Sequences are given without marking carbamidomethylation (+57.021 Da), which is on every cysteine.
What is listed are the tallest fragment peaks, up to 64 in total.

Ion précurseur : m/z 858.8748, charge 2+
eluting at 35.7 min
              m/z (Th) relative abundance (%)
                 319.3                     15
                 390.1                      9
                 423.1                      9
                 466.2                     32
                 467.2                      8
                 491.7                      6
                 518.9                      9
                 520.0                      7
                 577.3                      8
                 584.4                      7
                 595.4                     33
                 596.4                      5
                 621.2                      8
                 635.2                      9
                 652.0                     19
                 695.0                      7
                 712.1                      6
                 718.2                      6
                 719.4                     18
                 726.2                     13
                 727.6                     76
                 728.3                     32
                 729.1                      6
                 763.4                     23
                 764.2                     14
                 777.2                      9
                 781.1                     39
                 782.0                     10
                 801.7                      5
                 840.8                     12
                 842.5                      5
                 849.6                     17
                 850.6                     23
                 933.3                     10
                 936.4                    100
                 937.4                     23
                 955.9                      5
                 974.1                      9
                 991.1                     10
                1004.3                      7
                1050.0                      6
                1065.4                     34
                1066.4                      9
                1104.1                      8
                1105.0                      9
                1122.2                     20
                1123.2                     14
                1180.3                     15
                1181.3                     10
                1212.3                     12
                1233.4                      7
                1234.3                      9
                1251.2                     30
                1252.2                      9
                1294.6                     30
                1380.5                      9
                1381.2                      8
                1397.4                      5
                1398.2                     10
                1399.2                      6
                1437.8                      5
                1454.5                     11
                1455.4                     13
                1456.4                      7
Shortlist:
* YVCNDEPLMEFGSR, probability 0.99
Chemical formula: C73H109N19O25S2
Theoretical neutral mass: 1715.7283 Da
Precursor error: +3.9 ppm
Intensity explained: 70%
Bonds covered: 11 of 13
Protein's organism: Trichococcus patagoniensis
Neutral mass: 1715.735 Da
Order taken from the database: P7-L8, S13-R14
What each peak is: [(319.3, "y3"), (466.2, "y4"), (595.4, "y5"), (726.2, "y6"), (936.4, "y8"), (1065.4, "y9"), (1180.3, "y10"), (1294.6, "y11"), (1454.5, "y12"), (727.6, "y12^2"), (777.2, "y13^2"), (423.1, "b3"), (652.0, "b5"), (781.1, "b6"), (991.1, "b8"), (1122.2, "b9"), (1251.2, "b10"), (1398.2, "b11"), (1455.4, "b12"), (518.9, "b4-H2O"), (635.2, "b5-NH3"), (1233.4, "b10-H2O"), (1234.3, "b10-NH3"), (1380.5, "b11-H2O"), (849.6, "p-H2O^2"), (467.2, "y4+i"), (596.4, "y5+i"), (782.0, "b6+i"), (937.4, "y8+i"), (1066.4, "y9+i"), (1123.2, "b9+i"), (1181.3, "y10+i"), (1252.2, "b10+i"), (1399.2, "b11+i"), (1456.4, "b12+i")]

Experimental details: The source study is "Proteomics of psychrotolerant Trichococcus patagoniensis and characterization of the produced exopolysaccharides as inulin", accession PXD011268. Derived from Trichococcus patagoniensis. Enzyme used for proteolysis: trypsin. How were the spectra acquired? On LTQ Orbitrap, using CID. Low-resolution MS/MS; allow 0.5 m/z on fragment masses.